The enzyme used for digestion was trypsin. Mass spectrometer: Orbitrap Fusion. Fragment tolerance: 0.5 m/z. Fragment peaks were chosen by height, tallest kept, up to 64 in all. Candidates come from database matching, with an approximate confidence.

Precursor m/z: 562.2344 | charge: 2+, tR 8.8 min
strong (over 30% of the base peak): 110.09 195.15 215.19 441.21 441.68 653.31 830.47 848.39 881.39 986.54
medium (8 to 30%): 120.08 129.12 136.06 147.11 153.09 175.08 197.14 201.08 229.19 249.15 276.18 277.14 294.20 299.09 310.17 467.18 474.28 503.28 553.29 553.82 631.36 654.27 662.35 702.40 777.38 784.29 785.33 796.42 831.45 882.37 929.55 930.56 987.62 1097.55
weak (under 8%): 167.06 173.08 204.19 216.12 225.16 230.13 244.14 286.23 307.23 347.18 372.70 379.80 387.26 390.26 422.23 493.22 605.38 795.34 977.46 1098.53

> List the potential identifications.
- EIPMGEC[Carbamidomethyl]C[Carbamidomethyl]K - 99%

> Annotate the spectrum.
147.11  y1
307.23  y2
467.18  y3
653.31  y5
784.29  y6
881.39  y7
441.21  y7++
129.12  y1-H2O
225.16  b2-H2O
215.19  a2
553.29  prec-H2O++
654.27  y5 isotope
785.33  y6 isotope
882.37  y7 isotope

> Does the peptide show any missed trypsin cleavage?
No.